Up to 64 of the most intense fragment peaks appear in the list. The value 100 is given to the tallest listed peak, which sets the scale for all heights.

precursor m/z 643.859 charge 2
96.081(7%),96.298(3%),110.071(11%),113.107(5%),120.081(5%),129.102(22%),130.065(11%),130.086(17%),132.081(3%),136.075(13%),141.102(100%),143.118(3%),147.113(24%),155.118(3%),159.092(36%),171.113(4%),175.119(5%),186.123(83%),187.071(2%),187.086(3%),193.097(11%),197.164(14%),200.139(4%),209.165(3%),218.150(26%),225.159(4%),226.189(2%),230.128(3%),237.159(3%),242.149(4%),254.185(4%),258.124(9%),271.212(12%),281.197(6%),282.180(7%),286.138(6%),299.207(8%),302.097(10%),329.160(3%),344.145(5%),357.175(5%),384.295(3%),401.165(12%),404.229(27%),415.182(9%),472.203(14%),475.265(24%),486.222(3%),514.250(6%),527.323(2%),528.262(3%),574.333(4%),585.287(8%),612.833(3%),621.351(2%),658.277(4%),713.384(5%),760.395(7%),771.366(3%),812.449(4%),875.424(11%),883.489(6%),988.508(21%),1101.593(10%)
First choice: [+57.0215]-KLIDDAVAWAK [fair] / K[+57.0215]LIDDAVAWAK [speculative]
The doubt is over which residue is modified.
Protein match: Transaldolase B (talB, P0A871) | Location: 50-60 | Organism: Escherichia coli | Measured neutral mass: 1285.703 Da
Explained peaks under the best match:
m/z 129.102: y1-H2O
m/z 130.086: y1-NH3
m/z 143.118: int. AV-CO
m/z 147.113: y1
m/z 159.092: imm W
m/z 171.113: int. AV
m/z 186.123: b1
m/z 187.071: int. DA
m/z 200.139: y2-H2O
m/z 218.150: y2
m/z 230.128: int. AW-CO
m/z 242.149: int. AVA
m/z 258.124: int. AW
m/z 271.212: a2
m/z 281.197: b2-H2O
m/z 282.180: b2-NH3
m/z 286.138: int. DAV
m/z 299.207: b2
m/z 302.097: int. DDA
m/z 329.160: int. AWA
m/z 344.145: int. IDD
m/z 357.175: int. DAVA
m/z 384.295: a3
m/z 401.165: int. DDAV
m/z 404.229: y3
m/z 415.182: int. IDDA
m/z 475.265: y4
m/z 527.323: b4
m/z 574.333: y5
m/z 713.384: b6
m/z 760.395: y7
m/z 812.449: b7
m/z 875.424: y8
m/z 883.489: b8
m/z 988.508: y9
m/z 1101.593: y10

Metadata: This one is from Escherichia coli. enzyme=trypsin. The fragmentation method was HCD, and the measurements were made on Q Exactive.